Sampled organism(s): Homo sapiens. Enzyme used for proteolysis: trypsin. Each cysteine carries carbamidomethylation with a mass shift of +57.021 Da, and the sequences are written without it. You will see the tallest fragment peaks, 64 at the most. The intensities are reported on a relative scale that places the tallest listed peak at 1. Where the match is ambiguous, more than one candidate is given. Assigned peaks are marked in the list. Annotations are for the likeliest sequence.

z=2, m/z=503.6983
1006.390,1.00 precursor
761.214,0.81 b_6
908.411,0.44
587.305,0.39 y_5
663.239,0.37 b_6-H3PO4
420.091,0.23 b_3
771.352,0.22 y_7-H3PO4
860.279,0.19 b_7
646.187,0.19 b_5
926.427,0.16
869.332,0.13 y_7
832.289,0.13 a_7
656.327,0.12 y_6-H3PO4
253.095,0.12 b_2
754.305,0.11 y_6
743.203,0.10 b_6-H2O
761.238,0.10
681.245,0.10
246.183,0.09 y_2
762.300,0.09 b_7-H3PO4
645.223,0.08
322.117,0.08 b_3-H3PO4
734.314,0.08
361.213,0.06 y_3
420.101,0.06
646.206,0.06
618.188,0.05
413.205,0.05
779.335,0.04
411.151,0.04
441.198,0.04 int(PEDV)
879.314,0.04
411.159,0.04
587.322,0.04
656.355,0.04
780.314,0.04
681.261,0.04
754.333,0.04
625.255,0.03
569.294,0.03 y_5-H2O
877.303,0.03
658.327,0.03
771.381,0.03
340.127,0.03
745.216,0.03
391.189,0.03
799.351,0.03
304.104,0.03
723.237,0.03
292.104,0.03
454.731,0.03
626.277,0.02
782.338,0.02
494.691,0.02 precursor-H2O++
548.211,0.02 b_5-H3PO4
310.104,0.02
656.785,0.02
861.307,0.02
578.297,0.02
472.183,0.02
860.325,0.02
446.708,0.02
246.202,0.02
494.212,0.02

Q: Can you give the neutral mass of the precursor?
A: Computed: 1005.382 Da. Method: (m/z − 1.00728) × 2.

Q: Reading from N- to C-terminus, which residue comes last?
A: K (lysine).

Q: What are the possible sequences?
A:
  HDS[+79.9663]PEDVK, 0.99

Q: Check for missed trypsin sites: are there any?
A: Missed sites: 0.

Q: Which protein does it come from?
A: Stress-induced-phosphoprotein 1 (STIP1, P31948), residues 479 to 486.

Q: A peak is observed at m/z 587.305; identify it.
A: That's y_5 at m/z 587.305, in other words the last 5 residues (PEDVK), charge 1+.